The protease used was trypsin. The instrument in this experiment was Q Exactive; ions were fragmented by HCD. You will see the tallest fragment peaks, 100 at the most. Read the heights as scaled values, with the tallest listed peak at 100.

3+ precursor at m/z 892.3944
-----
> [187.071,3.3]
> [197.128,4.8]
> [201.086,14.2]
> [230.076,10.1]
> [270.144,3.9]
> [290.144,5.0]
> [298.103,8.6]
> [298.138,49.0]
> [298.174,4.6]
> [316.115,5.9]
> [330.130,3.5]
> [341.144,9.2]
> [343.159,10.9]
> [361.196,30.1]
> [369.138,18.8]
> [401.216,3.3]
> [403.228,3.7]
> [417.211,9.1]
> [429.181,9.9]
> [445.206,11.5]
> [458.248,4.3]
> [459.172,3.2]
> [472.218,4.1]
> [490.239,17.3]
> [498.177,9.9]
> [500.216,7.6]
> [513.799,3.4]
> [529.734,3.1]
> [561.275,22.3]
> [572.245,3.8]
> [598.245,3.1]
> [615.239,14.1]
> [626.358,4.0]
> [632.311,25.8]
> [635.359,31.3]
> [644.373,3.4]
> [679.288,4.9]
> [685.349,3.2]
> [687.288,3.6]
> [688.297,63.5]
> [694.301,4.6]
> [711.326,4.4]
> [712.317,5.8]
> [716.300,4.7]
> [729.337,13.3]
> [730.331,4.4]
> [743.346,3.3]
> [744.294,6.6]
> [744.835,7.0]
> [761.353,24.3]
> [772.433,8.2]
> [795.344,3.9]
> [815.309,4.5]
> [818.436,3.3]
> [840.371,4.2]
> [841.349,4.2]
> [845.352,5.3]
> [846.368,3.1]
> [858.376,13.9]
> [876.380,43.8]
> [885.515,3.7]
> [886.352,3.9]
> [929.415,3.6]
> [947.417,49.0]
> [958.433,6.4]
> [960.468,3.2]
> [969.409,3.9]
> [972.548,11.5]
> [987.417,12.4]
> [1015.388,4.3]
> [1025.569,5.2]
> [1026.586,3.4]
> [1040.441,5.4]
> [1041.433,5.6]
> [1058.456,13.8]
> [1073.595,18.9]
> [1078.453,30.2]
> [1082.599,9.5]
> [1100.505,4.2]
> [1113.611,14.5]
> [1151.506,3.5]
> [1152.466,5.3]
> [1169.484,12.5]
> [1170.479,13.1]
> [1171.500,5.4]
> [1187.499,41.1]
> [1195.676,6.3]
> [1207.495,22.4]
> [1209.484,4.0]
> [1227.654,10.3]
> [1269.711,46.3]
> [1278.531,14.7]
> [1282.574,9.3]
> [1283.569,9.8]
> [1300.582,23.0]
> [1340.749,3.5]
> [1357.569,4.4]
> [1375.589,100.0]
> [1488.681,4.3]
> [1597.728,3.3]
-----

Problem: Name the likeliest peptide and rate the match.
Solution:
1. NDLGTDIEEAEIPAEMADEAAEWR 99%

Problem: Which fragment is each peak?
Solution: y2 (361.196); y3 (490.239); y4 (561.275); y5 (632.311); y6 (761.353); y7 (876.380); y8 (947.417); y9 (1078.453); y10 (1207.495); y11 (1278.531); y12 (1375.589); y12²⁺ (688.297); y13 (1488.681); y13²⁺ (744.835); b2 (230.076); b3 (343.159); b7 (729.337); b8 (858.376); b9 (987.417); b10 (1058.456); b11 (1187.499); b12 (1300.582); y6-H2O (743.346); y12-H2O (1357.569); y12-H2O²⁺ (679.288); b6-H2O (598.245); b7-H2O (711.326); b7-NH3 (712.317); b8-H2O (840.371); b8-NH3 (841.349); b9-H2O (969.409); b10-H2O (1040.441); b10-NH3 (1041.433); b11-H2O (1169.484); b11-NH3 (1170.479); b12-H2O (1282.574); internal AD (187.071); internal EA (201.086); internal PAE (298.138); internal EEA (330.130); internal PAEM (429.181); internal EEAE (459.172); internal PAEMA (500.216); internal PAEMAD (615.239); b12-H2O iso1 (1283.569)

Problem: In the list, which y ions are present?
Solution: y2, y3, y4, y5, y6, y7, y8, y9, y10, y11, y12 and y13.

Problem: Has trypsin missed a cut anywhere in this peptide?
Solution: None were missed.

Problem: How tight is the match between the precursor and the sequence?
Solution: m/z calculated: 892.3974. Resulting error: -3.4 ppm.